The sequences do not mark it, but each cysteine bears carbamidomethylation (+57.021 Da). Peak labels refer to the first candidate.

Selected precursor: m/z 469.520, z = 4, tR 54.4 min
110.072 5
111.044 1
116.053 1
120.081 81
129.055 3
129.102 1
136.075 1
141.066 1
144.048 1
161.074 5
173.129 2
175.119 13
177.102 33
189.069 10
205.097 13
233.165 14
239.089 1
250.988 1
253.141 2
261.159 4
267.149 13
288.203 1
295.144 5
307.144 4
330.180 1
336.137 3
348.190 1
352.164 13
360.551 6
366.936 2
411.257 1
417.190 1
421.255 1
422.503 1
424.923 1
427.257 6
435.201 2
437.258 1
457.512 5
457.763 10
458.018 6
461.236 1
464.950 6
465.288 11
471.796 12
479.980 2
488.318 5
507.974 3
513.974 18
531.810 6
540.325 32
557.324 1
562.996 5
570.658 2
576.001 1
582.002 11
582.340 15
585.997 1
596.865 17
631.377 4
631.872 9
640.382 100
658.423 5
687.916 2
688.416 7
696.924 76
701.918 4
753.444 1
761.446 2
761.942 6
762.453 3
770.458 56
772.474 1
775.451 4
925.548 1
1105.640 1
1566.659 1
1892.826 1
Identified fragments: y11²⁺ (640.382); imm(F) (120.081); y12²⁺ (696.924); y13²⁺ (770.458); int. GF-CO (177.102); y9²⁺ (540.325); y13³⁺ (513.974); y10²⁺ (596.865); y15³⁺ iso1 (582.340); int. FL-CO (233.165); int. GFF (352.164); int. FF-CO (267.149); y1 (175.119); int. GF (205.097); y8²⁺ (471.796); y15³⁺ (582.002); b2 (189.069); y11-NH3²⁺ (631.872); y12-NH3²⁺ (688.416); y12³⁺ (464.950); y9³⁺ (360.551); y11³⁺ (427.257); y9-NH3²⁺ (531.810); y13-NH3²⁺ (761.942); int. FF (295.144); y14³⁺ (562.996); y6 (658.423); y4 (488.318); imm(H) (110.072); a2 (161.074); int. FL (261.159); y11-H2O²⁺ (631.377); b3 (336.137); y13-H2O²⁺ (761.446); y12-H2O²⁺ (687.916); y2 (288.203); int. FLS (348.190); y14⁴⁺ (422.503); int. FLS-H2O (330.180); y8-NH3 (925.548)
Top hit: MGFFLSLHQRGLTVLR (confidence 90%)
Theoretical neutral mass: 1874.0349 Da; Explained intensity: 87%; Cleavages seen: 12 of 15; Source protein: Protein AAR2 homolog (AAR2, Q9Y312); Observed mass: 1874.051 Da; Stretches of unproven order: Q9-R10, G11-L12, T13-V14

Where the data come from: The biological material was derived from Homo sapiens. Digest: trypsin. The experiment used HCD for fragmentation.